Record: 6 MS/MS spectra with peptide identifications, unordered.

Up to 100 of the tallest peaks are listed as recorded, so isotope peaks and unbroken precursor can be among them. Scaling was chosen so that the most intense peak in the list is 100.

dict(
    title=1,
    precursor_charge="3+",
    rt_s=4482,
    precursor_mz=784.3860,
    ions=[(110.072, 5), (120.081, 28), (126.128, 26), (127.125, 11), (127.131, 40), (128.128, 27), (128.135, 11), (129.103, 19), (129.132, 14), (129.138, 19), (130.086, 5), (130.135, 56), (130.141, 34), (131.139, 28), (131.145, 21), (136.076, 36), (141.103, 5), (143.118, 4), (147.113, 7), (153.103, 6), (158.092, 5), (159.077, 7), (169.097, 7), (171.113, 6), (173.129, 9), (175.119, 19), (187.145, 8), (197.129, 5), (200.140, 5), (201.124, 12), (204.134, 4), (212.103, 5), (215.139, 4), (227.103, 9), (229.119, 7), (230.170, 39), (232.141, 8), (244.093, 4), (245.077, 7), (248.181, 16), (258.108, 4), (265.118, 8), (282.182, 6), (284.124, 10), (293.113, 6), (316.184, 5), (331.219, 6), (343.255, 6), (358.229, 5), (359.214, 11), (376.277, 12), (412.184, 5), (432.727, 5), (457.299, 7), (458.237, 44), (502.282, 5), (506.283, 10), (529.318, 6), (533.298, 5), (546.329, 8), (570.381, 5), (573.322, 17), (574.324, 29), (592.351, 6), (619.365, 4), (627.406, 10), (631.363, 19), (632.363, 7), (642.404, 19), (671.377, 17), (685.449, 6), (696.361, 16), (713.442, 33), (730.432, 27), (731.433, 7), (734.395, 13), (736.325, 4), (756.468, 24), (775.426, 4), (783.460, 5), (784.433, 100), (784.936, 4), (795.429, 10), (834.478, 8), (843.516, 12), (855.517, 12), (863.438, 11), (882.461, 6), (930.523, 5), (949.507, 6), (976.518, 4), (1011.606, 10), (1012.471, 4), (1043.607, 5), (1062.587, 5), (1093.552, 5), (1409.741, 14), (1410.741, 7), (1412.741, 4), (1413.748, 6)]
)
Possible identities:
- (+229.16)-M(+15.99)VGYVSAGTVEYLYDPEGR	high
Theoretical neutral mass: 2350.1354 Da | Residues the ladder does not order: M1-G3, A7-E11, Y12-L13, Y14-D15, P16-E17
Explained peaks:
130.14 → reporter ion
458.24 → y4
127.13 → reporter ion
230.17 → cleaved tag
136.08 → immonium Y
130.14 → reporter ion
131.14 → reporter ion
128.13 → reporter ion
126.13 → reporter ion
131.15 → reporter ion
175.12 → y1
129.14 → reporter ion
696.36 → b4
129.13 → reporter ion
128.14 → reporter ion
127.13 → reporter ion
795.43 → b5
232.14 → y2
731.43 → b5-CH4SO
632.36 → b4-CH4SO
882.46 → b6
533.30 → b3
1093.55 → b9-H2O
158.09 → y1-NH3
1012.47 → y8
736.33 → y6

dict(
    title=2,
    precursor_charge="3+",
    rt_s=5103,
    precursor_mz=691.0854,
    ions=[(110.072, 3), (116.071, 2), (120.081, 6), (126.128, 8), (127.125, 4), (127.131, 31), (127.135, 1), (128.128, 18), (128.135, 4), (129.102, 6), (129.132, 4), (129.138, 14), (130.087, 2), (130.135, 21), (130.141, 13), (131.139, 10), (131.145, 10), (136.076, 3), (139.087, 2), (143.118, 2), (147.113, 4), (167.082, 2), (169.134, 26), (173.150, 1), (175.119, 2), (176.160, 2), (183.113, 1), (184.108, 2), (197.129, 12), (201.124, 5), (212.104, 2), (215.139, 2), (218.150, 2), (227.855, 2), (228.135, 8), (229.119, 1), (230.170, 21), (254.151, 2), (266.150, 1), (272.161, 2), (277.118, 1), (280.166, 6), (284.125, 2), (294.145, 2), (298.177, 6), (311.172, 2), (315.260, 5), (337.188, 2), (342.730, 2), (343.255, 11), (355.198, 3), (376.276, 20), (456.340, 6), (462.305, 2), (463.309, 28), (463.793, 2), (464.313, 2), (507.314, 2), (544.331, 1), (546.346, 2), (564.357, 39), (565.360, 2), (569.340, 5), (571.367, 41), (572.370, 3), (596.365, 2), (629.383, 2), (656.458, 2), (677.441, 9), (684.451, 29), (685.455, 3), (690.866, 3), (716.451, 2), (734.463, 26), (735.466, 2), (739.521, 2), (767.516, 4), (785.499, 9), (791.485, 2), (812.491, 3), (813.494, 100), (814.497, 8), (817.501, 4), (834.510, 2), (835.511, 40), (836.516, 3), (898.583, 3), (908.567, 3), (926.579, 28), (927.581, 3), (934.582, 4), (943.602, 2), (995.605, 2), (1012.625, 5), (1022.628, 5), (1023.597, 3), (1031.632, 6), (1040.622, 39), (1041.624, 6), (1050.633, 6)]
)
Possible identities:
- (+229.16)-IIDLEINPVTGLTSK(+229.16)	high
Theoretical neutral mass: 2070.2342 Da | Residues the ladder does not order: none
Explained peaks:
813.49 → b5
571.37 → b3
835.51 → y6
1040.62 → b7
564.36 → y3
127.13 → reporter ion
684.45 → b4
463.31 → y2
926.58 → b6
169.13 → int PV-CO
734.46 → y5
230.17 → cleaved tag
130.14 → reporter ion
376.28 → y1
128.13 → reporter ion
129.14 → reporter ion
130.14 → reporter ion
197.13 → int PV
343.26 → b1
131.15 → reporter ion
131.14 → reporter ion
785.50 → a5
677.44 → y4
814.50 → b5 isotope
126.13 → reporter ion
228.14 → int IN
298.18 → int PVT
456.34 → b2
1031.63 → y8
280.17 → int PVT-H2O
1041.62 → b7 isotope
1012.63 → a7
201.12 → int VT
315.26 → a1
129.13 → reporter ion
128.14 → reporter ion
817.50 → y6-H2O
934.58 → y7
127.13 → reporter ion
836.52 → y6 isotope
898.58 → a6
355.20 → int PVTG
908.57 → b6-H2O
927.58 → b6 isotope
685.46 → b4 isotope
1023.60 → b7-NH3
572.37 → b3 isotope
215.14 → int LT
272.16 → int TGL
546.35 → y3-H2O
716.45 → y5-H2O
565.36 → y3 isotope
212.10 → int NP
254.15 → int TGL-H2O
656.46 → a4
735.47 → y5 isotope
311.17 → int NPV
507.31 → y8-H2O++
464.31 → y2 isotope
184.11 → int NP-CO
183.11 → int VT-H2O
127.14 → reporter ion
229.12 → int ID

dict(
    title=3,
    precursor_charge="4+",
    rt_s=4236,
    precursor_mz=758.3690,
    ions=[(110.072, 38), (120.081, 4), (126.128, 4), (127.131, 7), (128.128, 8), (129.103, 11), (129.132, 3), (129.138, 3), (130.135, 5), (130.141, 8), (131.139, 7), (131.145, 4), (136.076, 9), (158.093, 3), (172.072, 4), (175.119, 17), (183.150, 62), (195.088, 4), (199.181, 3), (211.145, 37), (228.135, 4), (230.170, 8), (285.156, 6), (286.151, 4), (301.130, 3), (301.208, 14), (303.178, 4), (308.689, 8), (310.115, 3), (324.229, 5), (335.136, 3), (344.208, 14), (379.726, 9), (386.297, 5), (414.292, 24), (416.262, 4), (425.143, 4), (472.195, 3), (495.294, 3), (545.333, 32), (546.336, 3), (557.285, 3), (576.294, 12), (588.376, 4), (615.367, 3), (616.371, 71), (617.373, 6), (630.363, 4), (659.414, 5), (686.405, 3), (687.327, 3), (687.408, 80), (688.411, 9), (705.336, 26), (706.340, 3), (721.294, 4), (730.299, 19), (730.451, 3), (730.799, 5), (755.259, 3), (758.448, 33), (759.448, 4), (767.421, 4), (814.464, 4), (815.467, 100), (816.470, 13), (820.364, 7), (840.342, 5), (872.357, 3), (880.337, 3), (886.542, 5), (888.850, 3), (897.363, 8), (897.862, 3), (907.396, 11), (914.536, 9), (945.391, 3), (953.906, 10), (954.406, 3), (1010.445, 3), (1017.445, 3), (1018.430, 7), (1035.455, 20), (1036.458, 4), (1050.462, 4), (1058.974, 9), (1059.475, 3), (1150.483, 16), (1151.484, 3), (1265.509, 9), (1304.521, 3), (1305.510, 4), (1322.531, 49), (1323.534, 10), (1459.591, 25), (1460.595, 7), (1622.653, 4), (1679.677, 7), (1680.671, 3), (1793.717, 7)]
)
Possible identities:
- (+229.16)-AIMAAAGVPIINGYHGDDQSDEC(+57.02)LQR	high
Theoretical neutral mass: 3029.4538 Da | Residues the ladder does not order: A6-G7
Explained peaks:
815.47 → b7
687.41 → b5
616.37 → b4
183.15 → int PI-CO
1322.53 → y11
110.07 → immonium H
211.15 → int PI
545.33 → b3
705.34 → y5
1459.59 → y12
414.29 → b2
1035.46 → y8
730.30 → y12++
175.12 → y1
1150.48 → y9
301.21 → b1
816.47 → b7 isotope
576.29 → y4
907.40 → y7
953.91 → y16++
1323.53 → y11 isotope
914.54 → b8
1265.51 → y10
1058.97 → y18++
688.41 → b5 isotope
136.08 → immonium Y
230.17 → cleaved tag
128.13 → reporter ion
130.14 → reporter ion
897.36 → y15++
1679.68 → y14
1793.72 → y15
1018.43 → y8-NH3
131.14 → reporter ion
1460.60 → y12 isotope
127.13 → reporter ion
820.36 → y6
617.37 → b4 isotope
285.16 → int ING
886.54 → a8
324.23 → int PII
659.41 → a5
730.80 → y12++ isotope
130.14 → reporter ion
386.30 → a2
840.34 → y14++
286.15 → y2-NH3
303.18 → y2
588.38 → a4
228.14 → int IN
1622.65 → y13
425.14 → int HGDD
172.07 → int NG
416.26 → y3
126.13 → reporter ion
131.15 → reporter ion
195.09 → int HG
1305.51 → y11-NH3
1036.46 → y8 isotope
1050.46 → y18-NH3++
721.29 → y12-H2O++
129.14 → reporter ion
335.14 → int NGY
472.20 → int NGYH
954.41 → y16++ isotope
495.29 → int PIING
1059.48 → y18++ isotope
310.12 → int HGD
945.39 → y16-NH3++
546.34 → b3 isotope
1151.48 → y9 isotope
897.86 → y15++ isotope
687.33 → y5-H2O
1304.52 → y11-H2O
129.13 → reporter ion
1017.45 → y8-H2O
706.34 → y5 isotope
888.85 → y15-NH3++
1680.67 → y14 isotope
1010.45 → y17++
301.13 → int YH
158.09 → y1-NH3

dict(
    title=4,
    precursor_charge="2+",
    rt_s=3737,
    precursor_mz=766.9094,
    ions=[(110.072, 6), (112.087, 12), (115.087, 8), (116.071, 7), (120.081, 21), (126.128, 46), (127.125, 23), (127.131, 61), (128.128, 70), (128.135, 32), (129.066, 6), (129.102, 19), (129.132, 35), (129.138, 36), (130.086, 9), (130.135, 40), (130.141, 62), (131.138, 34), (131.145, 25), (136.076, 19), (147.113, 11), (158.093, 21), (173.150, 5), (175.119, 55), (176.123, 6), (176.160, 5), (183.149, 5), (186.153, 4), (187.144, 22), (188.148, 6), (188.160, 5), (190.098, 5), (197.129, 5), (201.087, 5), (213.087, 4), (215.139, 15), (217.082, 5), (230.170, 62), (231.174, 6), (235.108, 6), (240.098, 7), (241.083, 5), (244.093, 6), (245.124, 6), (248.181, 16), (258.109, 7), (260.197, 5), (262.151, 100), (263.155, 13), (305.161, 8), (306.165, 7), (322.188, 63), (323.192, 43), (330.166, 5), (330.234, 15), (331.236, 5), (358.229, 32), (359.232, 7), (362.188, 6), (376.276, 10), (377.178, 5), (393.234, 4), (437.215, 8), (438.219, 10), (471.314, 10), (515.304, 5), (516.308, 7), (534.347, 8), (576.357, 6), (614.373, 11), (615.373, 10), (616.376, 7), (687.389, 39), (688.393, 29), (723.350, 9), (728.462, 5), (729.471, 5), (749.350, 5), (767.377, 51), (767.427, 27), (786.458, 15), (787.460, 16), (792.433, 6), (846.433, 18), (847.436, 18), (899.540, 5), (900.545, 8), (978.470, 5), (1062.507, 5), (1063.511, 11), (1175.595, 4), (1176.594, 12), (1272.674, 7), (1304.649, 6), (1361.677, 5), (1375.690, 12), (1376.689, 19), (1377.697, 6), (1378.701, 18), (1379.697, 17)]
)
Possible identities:
- (+229.16)-QITDVIQEDSR	high
Theoretical neutral mass: 1531.8045 Da | Residues the ladder does not order: T3-D4, Q7-E8
Explained peaks:
262.15 → y2
128.13 → reporter ion
130.14 → reporter ion
230.17 → cleaved tag
127.13 → reporter ion
175.12 → y1
126.13 → reporter ion
130.14 → reporter ion
687.39 → b4
129.14 → reporter ion
129.13 → reporter ion
131.14 → reporter ion
358.23 → b1
128.14 → reporter ion
688.39 → b4 isotope
131.15 → reporter ion
127.13 → reporter ion
158.09 → y1-NH3
847.44 → y7 isotope
846.43 → y7
330.23 → a1
786.46 → b5
263.16 → y2 isotope
112.09 → immonium R-NH3
471.31 → b2
359.23 → b1 isotope
231.17 → cleaved tag isotope
245.12 → y2-NH3
176.12 → y1 isotope
1062.51 → y9
330.17 → int ITD
899.54 → b6
377.18 → y3
331.24 → a1 isotope
1175.60 → y10

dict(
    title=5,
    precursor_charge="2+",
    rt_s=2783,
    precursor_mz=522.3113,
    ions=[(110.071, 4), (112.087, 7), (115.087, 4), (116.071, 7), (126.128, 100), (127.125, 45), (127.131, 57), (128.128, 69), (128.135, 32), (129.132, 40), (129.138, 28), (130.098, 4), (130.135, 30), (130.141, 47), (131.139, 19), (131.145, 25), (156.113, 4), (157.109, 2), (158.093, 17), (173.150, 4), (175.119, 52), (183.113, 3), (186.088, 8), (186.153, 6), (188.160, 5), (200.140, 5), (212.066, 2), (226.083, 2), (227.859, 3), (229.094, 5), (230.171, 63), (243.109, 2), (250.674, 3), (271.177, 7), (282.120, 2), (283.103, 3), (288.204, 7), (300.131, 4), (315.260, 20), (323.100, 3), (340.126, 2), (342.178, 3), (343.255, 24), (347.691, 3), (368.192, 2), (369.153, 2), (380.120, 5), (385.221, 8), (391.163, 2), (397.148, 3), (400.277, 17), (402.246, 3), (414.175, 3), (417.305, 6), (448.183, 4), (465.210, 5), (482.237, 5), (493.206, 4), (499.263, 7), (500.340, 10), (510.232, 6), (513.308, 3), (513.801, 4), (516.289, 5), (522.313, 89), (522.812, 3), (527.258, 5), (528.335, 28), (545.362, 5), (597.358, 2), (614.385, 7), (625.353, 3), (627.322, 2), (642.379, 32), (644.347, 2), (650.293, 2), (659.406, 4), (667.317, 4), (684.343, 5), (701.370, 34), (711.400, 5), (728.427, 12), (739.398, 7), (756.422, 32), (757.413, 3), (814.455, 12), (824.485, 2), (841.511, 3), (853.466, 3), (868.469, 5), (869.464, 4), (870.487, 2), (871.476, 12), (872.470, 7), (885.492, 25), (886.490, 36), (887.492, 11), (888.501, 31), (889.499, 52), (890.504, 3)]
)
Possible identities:
- (+229.16)-IGQNNLR	high
Theoretical neutral mass: 1042.6086 Da | Residues the ladder does not order: none
Explained peaks:
126.13 → reporter ion
522.31 → precursor++
128.13 → reporter ion
230.17 → cleaved tag
127.13 → reporter ion
175.12 → y1
130.14 → reporter ion
127.13 → reporter ion
129.13 → reporter ion
701.37 → y6
756.42 → b5
128.14 → reporter ion
642.38 → b4
130.14 → reporter ion
129.14 → reporter ion
528.34 → b3
131.15 → reporter ion
343.26 → b1
315.26 → a1
131.14 → reporter ion
158.09 → y1-NH3
400.28 → b2
728.43 → a5
500.34 → a3
186.09 → int GQ
385.22 → y3-NH3
271.18 → y2-NH3
112.09 → immonium R-NH3
499.26 → y4-NH3
614.39 → a4
739.40 → b5-NH3
288.20 → y2
684.34 → y6-NH3
516.29 → y4
229.09 → int NN
300.13 → int GQN
513.80 → precursor-NH3++
402.25 → y3
522.81 → precursor++ isotope
414.18 → int GQNN
625.35 → b4-NH3
513.31 → precursor-H2O++
342.18 → int NNL
243.11 → int QN
157.11 → y1-H2O
627.32 → y5-NH3
644.35 → y5

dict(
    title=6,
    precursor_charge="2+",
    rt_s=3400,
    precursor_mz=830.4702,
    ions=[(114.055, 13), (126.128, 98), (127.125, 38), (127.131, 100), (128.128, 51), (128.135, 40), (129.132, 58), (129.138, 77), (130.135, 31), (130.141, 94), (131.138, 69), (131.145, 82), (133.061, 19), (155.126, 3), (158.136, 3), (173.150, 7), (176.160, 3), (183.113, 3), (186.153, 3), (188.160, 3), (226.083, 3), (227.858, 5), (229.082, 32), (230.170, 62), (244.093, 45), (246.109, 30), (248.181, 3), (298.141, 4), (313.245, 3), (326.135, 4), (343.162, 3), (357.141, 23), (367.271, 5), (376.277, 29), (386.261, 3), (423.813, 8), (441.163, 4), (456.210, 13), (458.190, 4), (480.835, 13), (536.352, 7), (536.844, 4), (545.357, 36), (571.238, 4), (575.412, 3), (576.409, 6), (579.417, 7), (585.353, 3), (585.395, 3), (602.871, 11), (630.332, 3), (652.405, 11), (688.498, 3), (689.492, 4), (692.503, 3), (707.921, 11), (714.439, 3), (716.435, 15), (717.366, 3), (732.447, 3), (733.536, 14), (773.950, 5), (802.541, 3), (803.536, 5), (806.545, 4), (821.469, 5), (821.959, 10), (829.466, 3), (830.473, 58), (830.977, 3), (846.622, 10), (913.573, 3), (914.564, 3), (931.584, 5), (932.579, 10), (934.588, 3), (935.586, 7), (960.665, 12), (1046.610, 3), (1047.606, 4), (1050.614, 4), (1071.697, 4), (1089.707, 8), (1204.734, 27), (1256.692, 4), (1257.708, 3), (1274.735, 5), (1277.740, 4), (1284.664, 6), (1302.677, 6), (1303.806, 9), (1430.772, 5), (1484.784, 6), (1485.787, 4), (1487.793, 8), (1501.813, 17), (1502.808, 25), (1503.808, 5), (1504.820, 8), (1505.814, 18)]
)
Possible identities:
- (+42.01)-ADQVDENLK(+229.16)K(+229.16)	high
Theoretical neutral mass: 1658.9245 Da | Residues the ladder does not order: none
Explained peaks:
127.13 → reporter ion
126.13 → reporter ion
130.14 → reporter ion
131.15 → reporter ion
129.14 → reporter ion
131.14 → reporter ion
230.17 → cleaved tag
830.47 → precursor++
129.13 → reporter ion
128.13 → reporter ion
244.09 → int DQ
128.14 → reporter ion
127.13 → reporter ion
545.36 → y5++
229.08 → b2
130.14 → reporter ion
376.28 → y1
1204.73 → y6
357.14 → b3
716.44 → y8++
733.54 → y2
456.21 → b4
114.06 → b1
960.67 → y4
707.92 → y8-NH3++
652.41 → y7++
602.87 → y6++
846.62 → y3
821.96 → precursor-NH3++
1303.81 → y7
1089.71 → y5
536.35 → y5-H2O++
1284.66 → b9
773.95 → y9++
821.47 → precursor-H2O++
536.84 → y5-NH3++
1071.70 → y5-H2O
458.19 → int DQVD
571.24 → b5
343.16 → int DQV
714.44 → int ENLK(+229.16)
830.98 → precursor++ isotope
585.40 → int NLK(+229.16)

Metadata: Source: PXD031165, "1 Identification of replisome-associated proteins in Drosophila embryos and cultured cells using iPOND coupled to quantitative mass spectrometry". Sample origin: Drosophila melanogaster. Experimental condition: extract: iPOND streptavidin pull-down of EdU-labelled nascent chromatin; multiplexed conditions: EdU pulse and thymidine chase replicates. Cleaved with trypsin. Method used for fragmentation: HCD.